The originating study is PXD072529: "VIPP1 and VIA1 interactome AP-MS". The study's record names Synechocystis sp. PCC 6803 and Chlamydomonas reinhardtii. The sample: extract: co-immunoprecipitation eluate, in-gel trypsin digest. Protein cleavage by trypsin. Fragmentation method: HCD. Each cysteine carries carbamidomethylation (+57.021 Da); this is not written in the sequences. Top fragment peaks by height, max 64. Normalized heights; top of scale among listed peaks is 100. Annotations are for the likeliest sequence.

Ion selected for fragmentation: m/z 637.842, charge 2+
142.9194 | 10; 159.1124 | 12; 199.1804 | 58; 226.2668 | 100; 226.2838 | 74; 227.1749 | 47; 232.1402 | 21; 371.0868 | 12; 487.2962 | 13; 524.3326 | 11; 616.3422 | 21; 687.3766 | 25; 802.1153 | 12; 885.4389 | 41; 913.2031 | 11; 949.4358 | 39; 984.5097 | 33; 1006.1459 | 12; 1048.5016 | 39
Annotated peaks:
| m/z | ion |
|---|---|
| 232.1402 | y2 +GR |
| 487.2962 | y5 +AAI |
| 616.3422 | y6 +E |
| 687.3766 | y7 +A |
| 949.4358 | y9 +DM[+15.9949] |
| 1048.5016 | y10 +V |
| 227.1749 | b2 +LL |
| 885.4389 | y9-CH4SO |
| 984.5097 | y10-CH4SO |
| 199.1804 | a2 |
Putative peptide: LLVDM[+15.9949]AEAAIGR
Match confidence: 99%
Modifications: oxidation on M5
Chemical formula: C54H95N15O18S
Explained intensity: 57%
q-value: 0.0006